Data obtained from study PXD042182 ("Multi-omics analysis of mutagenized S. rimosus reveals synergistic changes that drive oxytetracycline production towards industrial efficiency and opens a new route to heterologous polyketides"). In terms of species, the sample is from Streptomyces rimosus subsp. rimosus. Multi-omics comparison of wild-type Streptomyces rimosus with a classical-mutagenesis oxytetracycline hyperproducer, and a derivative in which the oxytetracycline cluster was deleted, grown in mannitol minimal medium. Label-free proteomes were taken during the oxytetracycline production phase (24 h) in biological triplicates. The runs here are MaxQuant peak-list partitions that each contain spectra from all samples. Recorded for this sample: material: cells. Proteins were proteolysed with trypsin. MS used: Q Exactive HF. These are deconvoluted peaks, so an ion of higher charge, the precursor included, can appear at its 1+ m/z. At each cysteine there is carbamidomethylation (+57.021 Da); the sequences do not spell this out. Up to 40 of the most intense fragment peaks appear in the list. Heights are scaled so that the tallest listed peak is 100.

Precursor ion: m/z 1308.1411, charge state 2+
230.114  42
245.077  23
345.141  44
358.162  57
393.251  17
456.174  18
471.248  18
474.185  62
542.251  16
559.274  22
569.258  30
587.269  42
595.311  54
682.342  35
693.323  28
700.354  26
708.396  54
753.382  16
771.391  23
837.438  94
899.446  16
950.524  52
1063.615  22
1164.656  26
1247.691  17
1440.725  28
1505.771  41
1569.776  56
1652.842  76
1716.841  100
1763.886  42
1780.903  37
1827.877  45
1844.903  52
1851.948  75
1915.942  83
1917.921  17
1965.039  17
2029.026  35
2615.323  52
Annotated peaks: 1716.841 y14 | 837.438 y7 | 1915.942 y16 | 1652.842 y14-CH4SO | 1851.948 y16-CH4SO | 474.185 b4 | 358.162 int DEL | 1569.776 y13 | 595.311 y5 | 708.396 y6 | 950.524 y8 | 1844.903 y15 | 1827.877 y15-NH3 | 345.141 b3 | 587.269 b5 | 230.114 b2 | 1505.771 y13-CH4SO | 1780.903 y15-CH4SO | 682.342 b6-H2O | 2029.026 y17 | 569.258 b5-H2O | 1440.725 y12 | 1164.656 y10 | 700.354 b6 | 245.077 int DE | 771.391 b7 | 1063.615 y9 | 559.274 a5 | 456.174 b4-H2O | 471.248 int DELL | 393.251 y3 | 1965.039 y17-CH4SO | 1247.691 y11-CH4SO | 753.382 b7-H2O | 899.446 b8
Likeliest peptide: TQDELLAQFEEM(ox)TLIELSDFVK
Posterior probability: 0.99
Lower-ranked matches: -
Calculated monoisotopic mass: 2614.2724 Da; Cleavages seen: 16 of 21; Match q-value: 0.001; Observed mass: 2614.268 Da; Stretches of unproven order: T1-Q2, E11-M12, S18-D19, F20-K22